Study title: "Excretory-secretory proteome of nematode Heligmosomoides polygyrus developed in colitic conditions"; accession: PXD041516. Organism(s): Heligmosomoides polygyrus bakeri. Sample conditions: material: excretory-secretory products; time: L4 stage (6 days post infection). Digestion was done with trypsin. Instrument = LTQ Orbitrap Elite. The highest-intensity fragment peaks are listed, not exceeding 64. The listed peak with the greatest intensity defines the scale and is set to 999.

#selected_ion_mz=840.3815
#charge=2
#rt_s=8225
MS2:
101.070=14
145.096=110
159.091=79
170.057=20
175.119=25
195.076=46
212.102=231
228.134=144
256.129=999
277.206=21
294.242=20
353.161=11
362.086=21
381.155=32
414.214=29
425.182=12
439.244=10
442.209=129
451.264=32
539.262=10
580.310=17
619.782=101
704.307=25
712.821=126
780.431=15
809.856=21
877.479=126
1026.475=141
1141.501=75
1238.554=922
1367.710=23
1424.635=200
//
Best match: (+26)-TQWPDC(mmts)PSLEYIR [0.65]
Measured neutral mass: 1678.748 Da
Fragment matches: [(101.070, "imm. Q"), (159.091, "imm. W"), (175.119, "y_1"), (228.134, "a_2"), (256.129, "b_2"), (362.086, "internal-PDC(mmts)"), (414.214, "a_3"), (425.182, "b_3-NH3"), (439.244, "y_7++"), (442.209, "b_3"), (451.264, "y_3"), (539.262, "b_4"), (580.310, "y_4"), (619.782, "y_10++"), (704.307, "y_11-NH3++"), (712.821, "y_11++"), (780.431, "y_6"), (877.479, "y_7"), (1026.475, "y_8"), (1141.501, "y_9"), (1238.554, "y_10"), (1424.635, "y_11")]